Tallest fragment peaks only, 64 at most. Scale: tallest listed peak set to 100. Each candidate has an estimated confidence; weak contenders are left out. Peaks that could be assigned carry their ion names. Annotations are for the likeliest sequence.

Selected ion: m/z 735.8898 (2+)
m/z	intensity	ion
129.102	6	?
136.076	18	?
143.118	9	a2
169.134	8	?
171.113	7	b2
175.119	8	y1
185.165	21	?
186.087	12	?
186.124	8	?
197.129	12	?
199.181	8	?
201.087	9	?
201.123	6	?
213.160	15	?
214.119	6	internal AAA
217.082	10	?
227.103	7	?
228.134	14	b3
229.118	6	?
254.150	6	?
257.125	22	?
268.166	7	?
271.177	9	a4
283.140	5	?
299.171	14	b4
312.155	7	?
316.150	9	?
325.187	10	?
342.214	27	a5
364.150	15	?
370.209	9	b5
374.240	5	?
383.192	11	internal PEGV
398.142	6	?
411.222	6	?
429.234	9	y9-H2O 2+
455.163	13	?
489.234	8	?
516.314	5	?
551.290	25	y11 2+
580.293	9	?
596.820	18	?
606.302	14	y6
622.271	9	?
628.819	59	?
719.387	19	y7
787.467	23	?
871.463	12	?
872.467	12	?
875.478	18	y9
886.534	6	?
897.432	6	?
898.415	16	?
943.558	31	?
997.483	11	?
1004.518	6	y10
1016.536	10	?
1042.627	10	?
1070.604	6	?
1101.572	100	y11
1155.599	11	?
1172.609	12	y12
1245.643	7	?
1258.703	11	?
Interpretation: GIGAAPEGVISAAAMR
Confidence: firm, 99%
Not ruled out: none found
Mass error: -0.7 ppm; Intensity explained: 37%; Cleavages seen: 9 of 15; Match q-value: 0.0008; From protein: D-fructose 1,6-bisphosphatase class 2/sedoheptulose 1,7-bisphosphatase (slr2094, P73922); Position in protein: 219-234; Stretches of unproven order: G1-I2, G8-V9, S11-M15

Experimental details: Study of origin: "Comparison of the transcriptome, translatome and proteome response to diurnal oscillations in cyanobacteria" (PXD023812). Derived from Synechocystis sp. PCC 6803 substr. GT-I. Bead-beating lysis in 8 M urea/TEAB, DTT/CAA reduction-alkylation, Lys-C then trypsin digestion, C18 Sep-Pak cleanup; nanoLC on 50 cm C18 column, 90 min gradient, Q Exactive HF data-dependent Top 8 acquisition. Conditions of this sample: strain: PCC 6803 substrain GT-I; material: cells; medium: BG-11; setting: turbidostat photobioreactor, artificial day-night light regime, 7% CO2. Digestion of the proteins employed trypsin. MS2 spectra: HCD, acquired on Q Exactive HF.